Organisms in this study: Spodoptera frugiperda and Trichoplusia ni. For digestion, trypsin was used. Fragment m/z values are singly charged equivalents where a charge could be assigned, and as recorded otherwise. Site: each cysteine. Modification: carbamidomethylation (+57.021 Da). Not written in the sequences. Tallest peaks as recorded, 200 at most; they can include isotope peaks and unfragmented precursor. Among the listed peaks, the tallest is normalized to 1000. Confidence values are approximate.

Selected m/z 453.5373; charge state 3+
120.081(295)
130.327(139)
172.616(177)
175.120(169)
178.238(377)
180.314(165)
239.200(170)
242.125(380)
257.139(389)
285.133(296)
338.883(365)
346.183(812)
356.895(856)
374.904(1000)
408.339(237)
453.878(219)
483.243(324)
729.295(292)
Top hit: HFSNQDFHGNR [99%]
PTMs: none
Molecular formula: C58H79N21O18
Theoretical neutral mass: 1357.5912 Da
Error: -0.8 ppm
Intensity explained: 44%
Cleavages seen: 5 of 10
Protein match: Probable RNA-binding protein CG14230 (LOC113495090, A0A7E5VMD2)
Location: 67-77
Precursor neutral mass: 1357.590 Da
Residues the ladder does not order: H1-F2, S3-D6, G9-N10
Assignments:
346.18  y3
257.14  a2
242.13  y4²⁺
483.24  y4
285.13  b2
120.08  imm(F)
729.30  b6
175.12  y1